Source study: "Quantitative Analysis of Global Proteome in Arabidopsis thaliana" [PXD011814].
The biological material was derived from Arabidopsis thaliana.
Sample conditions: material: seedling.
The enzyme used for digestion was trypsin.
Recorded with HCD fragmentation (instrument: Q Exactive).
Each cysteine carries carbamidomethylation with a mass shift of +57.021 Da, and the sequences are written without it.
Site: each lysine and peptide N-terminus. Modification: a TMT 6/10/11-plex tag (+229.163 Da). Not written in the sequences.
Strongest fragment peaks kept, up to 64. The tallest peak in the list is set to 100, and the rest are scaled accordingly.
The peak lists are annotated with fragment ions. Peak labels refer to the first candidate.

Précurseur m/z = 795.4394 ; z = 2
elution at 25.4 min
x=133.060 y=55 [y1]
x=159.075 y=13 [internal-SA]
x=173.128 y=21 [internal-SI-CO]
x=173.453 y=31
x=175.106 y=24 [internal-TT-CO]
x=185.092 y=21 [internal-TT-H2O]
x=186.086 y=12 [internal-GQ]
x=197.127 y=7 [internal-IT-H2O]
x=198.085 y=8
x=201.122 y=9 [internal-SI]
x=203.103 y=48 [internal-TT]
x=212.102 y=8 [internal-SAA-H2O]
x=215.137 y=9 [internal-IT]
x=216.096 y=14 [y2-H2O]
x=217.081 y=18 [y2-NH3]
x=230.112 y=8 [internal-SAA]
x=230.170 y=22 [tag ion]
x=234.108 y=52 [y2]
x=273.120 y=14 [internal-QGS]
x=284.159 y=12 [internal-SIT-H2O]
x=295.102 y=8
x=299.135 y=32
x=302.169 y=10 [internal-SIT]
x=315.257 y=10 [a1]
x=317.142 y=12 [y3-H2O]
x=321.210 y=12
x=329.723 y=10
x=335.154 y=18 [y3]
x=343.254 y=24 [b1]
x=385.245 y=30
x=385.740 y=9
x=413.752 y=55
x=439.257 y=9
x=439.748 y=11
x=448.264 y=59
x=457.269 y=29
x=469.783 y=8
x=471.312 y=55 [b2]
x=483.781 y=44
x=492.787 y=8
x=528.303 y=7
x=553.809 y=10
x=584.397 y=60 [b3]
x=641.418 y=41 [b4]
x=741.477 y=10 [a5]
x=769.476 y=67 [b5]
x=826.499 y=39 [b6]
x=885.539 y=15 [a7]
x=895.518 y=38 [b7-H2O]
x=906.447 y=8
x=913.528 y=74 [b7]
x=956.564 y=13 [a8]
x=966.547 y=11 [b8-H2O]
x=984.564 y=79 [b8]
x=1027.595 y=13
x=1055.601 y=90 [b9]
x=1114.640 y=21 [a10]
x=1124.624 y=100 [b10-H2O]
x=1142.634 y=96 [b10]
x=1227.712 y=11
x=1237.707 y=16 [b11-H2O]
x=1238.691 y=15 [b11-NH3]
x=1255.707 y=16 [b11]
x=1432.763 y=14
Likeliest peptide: IQLGQGSAASITTN
Confidence in the match: very strong, 99%
PTMs: only the fixed ones
Calculated mass: 1588.8623 Da
Matched intensity: 75%
Bonds covered: 13 of 13
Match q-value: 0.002
Specificity: one end was not made by the enzyme
Residues the ladder does not order: none